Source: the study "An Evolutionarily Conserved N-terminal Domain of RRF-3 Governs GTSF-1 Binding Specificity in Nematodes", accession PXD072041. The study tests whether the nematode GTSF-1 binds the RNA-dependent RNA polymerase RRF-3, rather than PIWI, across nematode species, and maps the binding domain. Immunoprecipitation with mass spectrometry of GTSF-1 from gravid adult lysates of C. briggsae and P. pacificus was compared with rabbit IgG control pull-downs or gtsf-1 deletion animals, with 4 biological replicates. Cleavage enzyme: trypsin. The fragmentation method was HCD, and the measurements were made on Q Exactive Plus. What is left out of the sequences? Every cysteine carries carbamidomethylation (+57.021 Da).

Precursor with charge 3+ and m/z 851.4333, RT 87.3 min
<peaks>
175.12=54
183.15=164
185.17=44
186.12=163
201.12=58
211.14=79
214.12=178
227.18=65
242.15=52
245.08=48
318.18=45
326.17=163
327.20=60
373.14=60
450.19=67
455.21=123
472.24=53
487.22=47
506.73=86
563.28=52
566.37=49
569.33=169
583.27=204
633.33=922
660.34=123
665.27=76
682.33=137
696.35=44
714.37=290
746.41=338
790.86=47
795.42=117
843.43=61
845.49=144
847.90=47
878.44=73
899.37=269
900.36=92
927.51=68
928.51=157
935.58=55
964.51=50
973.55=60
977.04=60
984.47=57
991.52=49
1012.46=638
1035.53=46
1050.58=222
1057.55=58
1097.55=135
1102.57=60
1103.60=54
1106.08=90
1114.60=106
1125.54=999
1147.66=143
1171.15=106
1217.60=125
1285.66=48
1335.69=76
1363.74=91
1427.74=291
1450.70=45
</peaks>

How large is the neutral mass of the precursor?
The m/z less the proton mass (1.00728), all multiplied by 3, is 2551.278 Da.

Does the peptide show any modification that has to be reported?
Yes, this peptide has oxidation on M19.

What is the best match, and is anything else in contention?
FRDMDYALLPIDEQVIPEM(ox)IK
Match probability: 99%

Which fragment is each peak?
183.15 → internal LP-CO
211.14 → internal LP
227.18 → internal LL
245.08 → internal DE
326.17 → internal PID
373.14 → internal DEQ
450.19 → b7++
455.21 → internal PIDE
487.22 → internal IPEM(ox)
506.73 → b8++
563.28 → b9++
569.33 → y5-CH4SO
583.27 → internal PIDEQ
633.33 → y5
665.27 → b5
714.37 → y12++
746.41 → y6
845.49 → y7
899.37 → b7
973.55 → y8
1012.46 → b8
1097.55 → a9
1102.57 → y9
1125.54 → b9
1217.60 → y10
1335.69 → b11
1363.74 → y12-CH4SO
1427.74 → y12
1450.70 → b12